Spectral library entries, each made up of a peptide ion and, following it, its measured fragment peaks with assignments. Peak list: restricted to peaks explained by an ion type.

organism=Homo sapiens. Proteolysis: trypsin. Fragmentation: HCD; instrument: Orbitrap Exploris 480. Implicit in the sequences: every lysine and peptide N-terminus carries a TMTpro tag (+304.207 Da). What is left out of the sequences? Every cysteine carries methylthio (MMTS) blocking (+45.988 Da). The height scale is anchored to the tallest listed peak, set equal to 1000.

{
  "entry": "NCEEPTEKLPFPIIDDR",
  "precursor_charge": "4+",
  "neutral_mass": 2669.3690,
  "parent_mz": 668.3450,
  "ms2": [[120.081, 790, "imm. F"], [171.113, 221, "int(PT-CO)"], [175.119, 689, "y1"], [181.098, 302, "int(PT-H2O)"], [183.150, 374, "int(LP-CO)"], [199.108, 181, "int(PT)"], [211.145, 282, "int(LP)"], [217.134, 229, "int(PF-CO)"], [245.128, 208, "int(PF)"], [290.146, 804, "y2"], [305.215, 808, "whole tag"], [419.258, 482, "b1"], [518.257, 264, "y4"], [562.353, 249, "int(EK)"], [568.254, 554, "b2"], [663.401, 172, "int(TEK)"], [697.297, 776, "b3"], [728.396, 851, "y6"], [760.450, 164, "int(PTEK)"], [793.398, 127, "b8++"], [798.344, 219, "a4"], [826.340, 1000, "b4"], [972.517, 896, "y8"]]
}
Certainty: secure

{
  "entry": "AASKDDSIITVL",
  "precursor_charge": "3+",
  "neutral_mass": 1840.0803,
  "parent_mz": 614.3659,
  "ms2": [[231.171, 87, "y2"], [305.215, 356, "whole tag"], [376.252, 134, "b1"], [447.288, 104, "b2"], [483.816, 203, "b4++"], [541.330, 183, "b5++"], [598.842, 686, "b6++"], [633.352, 381, "b7-H2O++"], [642.358, 1000, "b7++"], [698.901, 225, "b8++"], [796.962, 94, "b10-H2O++"]]
}
Certainty: secure